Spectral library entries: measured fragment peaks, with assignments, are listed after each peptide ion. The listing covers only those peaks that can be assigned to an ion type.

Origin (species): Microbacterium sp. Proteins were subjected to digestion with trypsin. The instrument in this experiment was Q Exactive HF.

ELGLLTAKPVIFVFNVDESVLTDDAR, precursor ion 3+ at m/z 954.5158
197.129=140 int(PV),200.140=29 int(AK),214.119=67 int(NV),
215.139=201 a2,219.149=124 int(FV-CO),225.124=119 b2-H2O,
234.124=24 int(FN-CO),243.134=97 b2,246.156=911 y2,
247.144=94 int(FV),261.160=30 int(IF),262.119=273 int(FN),
282.145=28 b3-H2O,284.196=71 int(LGL),300.156=196 b3,
310.213=97 int(PVI),329.147=35 int(NVD),361.184=344 y3,
385.245=127 a4,395.228=118 b4-H2O,413.240=200 b4,
438.309=39 int(KPVI),457.282=78 int(PVIF),458.190=21 int(NVDE),
459.187=40 y4-NH3,476.211=203 y4,498.329=62 a5,
526.324=95 b5,556.350=98 int(PVIFV),577.258=461 y5,
609.364=71 b6-H2O,680.396=74 b7-H2O,690.341=647 y6,
698.407=29 b7,789.411=273 y7,826.507=33 b8,
876.444=418 y8,987.480=95 y9-H2O,1004.618=28 b10-H2O,
1005.483=350 y9,1022.619=108 b10,1102.511=38 y10-H2O,
1120.512=999 y10,1135.708=209 b11,1219.574=242 y11,
1264.770=28 b12-H2O,1282.789=161 b12,1316.596=40 y12-NH3,
1333.624=304 y12,1381.843=185 b13,1463.673=66 y13-NH3,
1480.692=233 y13,1528.915=25 b14,1579.749=29 y14
Conf.: very strong

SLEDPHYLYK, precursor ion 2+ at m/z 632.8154
102.055=34 imm E,110.072=51 imm H,129.103=81 y1-H2O,
130.086=83 y1-NH3,136.076=79 imm Y,147.113=104 y1,
173.129=999 a2,201.124=278 b2,215.140=11 int(LE-CO),
227.067=17 int(ED-H2O),235.119=137 int(PH),243.133=11 int(LE),
245.077=12 int(ED),301.130=13 int(HY),310.175=60 y2,
358.163=12 int(LED),398.183=48 int(PHY),414.216=13 int(HYL),
423.258=14 y3,511.265=50 int(PHYL),586.325=58 y4,
674.328=47 int(PHYLY),679.306=12 b6,723.385=30 y5,
820.436=266 y6,935.463=31 y7,1046.487=27 y8-H2O,
1064.509=79 y8
Conf.: very strong

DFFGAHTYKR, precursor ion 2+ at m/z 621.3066
110.072=172 imm H,120.081=824 imm F,175.119=489 y1,
235.107=999 a2,263.102=376 b2,567.324=282 y4,
704.382=142 y5,832.444=492 y7,979.504=318 y8
Conf.: very strong

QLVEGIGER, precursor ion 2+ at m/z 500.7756
72.082=999 imm V,84.045=141 imm E-H2O,86.097=345 imm L/I,
101.072=150 a1,102.055=114 imm E,112.087=19 imm R-NH3,
158.093=78 y1-NH3,175.120=307 y1,185.166=26 int(LV-CO),
187.072=60 int(EG),201.123=71 int(VE-CO),213.159=15 int(LV),
214.155=486 a2,224.140=416 b2-H2O,225.124=103 b2-NH3,
229.118=151 int(VE),242.150=188 b2,286.141=83 int(VEG),
304.162=17 y2,323.210=97 b3-H2O,324.192=131 b3-NH3,
341.218=52 b3,344.157=68 y3-NH3,361.183=348 y3,
452.250=65 b4-H2O,474.267=69 y4,491.769=48 parent-H2O^2+,
509.268=22 b5-H2O,510.258=15 b5-NH3,514.260=17 y5-NH3,
531.290=701 y5,642.322=133 y6-H2O,660.332=690 y6,
759.400=738 y7,872.482=77 y8
Conf.: very strong